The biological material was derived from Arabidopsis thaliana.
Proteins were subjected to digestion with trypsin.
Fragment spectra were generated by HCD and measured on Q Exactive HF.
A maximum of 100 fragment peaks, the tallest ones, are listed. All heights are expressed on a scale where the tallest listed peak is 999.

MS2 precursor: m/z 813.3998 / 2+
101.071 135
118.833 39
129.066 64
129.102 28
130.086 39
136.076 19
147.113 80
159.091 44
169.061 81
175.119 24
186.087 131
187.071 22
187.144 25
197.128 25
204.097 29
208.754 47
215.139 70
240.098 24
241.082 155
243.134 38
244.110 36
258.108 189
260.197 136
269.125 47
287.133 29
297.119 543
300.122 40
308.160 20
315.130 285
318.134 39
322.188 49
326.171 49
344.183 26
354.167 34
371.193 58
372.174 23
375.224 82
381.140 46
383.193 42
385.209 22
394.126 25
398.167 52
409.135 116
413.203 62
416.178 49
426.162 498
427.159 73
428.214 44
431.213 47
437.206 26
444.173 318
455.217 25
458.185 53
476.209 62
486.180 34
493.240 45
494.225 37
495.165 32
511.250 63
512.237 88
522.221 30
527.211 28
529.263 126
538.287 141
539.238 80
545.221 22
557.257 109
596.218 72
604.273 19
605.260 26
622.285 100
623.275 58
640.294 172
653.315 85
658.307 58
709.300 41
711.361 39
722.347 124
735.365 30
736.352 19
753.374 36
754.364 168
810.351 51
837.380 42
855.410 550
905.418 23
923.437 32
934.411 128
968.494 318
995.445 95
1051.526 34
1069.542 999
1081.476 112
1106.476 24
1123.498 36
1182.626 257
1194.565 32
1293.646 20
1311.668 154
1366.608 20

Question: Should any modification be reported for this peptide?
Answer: No, there is none to report.

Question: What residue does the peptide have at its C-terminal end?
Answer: Lysine, written K.

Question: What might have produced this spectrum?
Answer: EGQEITITTDYDIK
Reliability: secure

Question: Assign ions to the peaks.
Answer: {"immonium Q": 101.071, "y1-H2O": 129.102, "y1-NH3": 130.086, "immonium Y": 136.076, "y1": 147.113, "b2-H2O": 169.061, "GQ internal": 186.087, "b2": 187.071, "IT-CO internal": 187.144, "IT-H2O internal": 197.128, "IT internal": 215.139, "QE-H2O internal": 240.098, "EI internal": 243.134, "QE internal": 258.108, "y2": 260.197, "a3": 287.133, "b3-H2O": 297.119, "b3": 315.130, "EIT-H2O internal": 326.171, "EIT internal": 344.183, "QEI internal": 371.193, "y3": 375.224, "DYD internal": 394.126, "a4": 416.178, "b4-H2O": 426.162, "GQEI internal": 428.214, "ITTD internal": 431.213, "b4": 444.173, "a5": 529.263, "y4": 538.287, "b5": 557.257, "b6-H2O": 640.294, "y5": 653.315, "b6": 658.307, "y12-H2O 2+": 711.361, "y6-H2O": 736.352, "b7-H2O": 753.374, "y6": 754.364, "y7": 855.410, "y8": 968.494, "y9-H2O": 1051.526, "y9": 1069.542, "y10": 1182.626, "y11-H2O": 1293.646, "y11": 1311.668, "b12": 1366.608}
Probable co-eluting peptide: EMGWQGTDPSTDFR [z=2] - y1 175.119, y2 322.188, y6 722.347, y7 837.380, y9 995.445, y10 1123.498